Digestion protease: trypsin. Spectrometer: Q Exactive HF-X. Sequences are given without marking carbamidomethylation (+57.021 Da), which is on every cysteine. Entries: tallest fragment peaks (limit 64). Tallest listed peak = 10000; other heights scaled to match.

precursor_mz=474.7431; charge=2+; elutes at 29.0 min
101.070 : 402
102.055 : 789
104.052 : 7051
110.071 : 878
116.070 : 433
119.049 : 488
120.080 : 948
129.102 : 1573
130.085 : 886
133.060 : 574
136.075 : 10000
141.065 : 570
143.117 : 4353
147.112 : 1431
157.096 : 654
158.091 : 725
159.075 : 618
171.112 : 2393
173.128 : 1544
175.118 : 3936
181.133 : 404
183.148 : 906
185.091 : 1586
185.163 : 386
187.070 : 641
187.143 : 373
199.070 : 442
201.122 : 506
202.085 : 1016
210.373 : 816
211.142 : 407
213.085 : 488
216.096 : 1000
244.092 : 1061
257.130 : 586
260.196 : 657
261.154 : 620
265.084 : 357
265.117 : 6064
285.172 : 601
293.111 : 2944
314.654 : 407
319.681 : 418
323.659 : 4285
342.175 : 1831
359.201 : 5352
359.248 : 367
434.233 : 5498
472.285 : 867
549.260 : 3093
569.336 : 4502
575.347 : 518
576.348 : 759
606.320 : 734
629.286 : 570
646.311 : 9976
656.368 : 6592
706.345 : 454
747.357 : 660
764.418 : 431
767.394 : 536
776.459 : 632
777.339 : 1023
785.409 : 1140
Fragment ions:
175.118  y1
359.201  y3
472.285  y4
569.336  y5
285.172  y5(2+)
656.368  y6
785.409  y7
293.111  b2
158.091  y1-NH3
342.175  y3-NH3
319.681  y6-H2O(2+)
767.394  y7-H2O
265.117  a2
157.096  int. SP-CO
183.148  int. PI-CO
185.091  int. SP
211.142  int. PI
102.055  imm. E
136.075  imm. Y
Candidate sequences:
1) YESPIPSR 99%
Chemical formula: C42H65N11O14 | Monoisotopic mass: 947.4712 Da | Intensity explained: 44% | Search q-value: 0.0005 | Precursor neutral mass: 947.472 Da | Residues the ladder does not order: P6-S7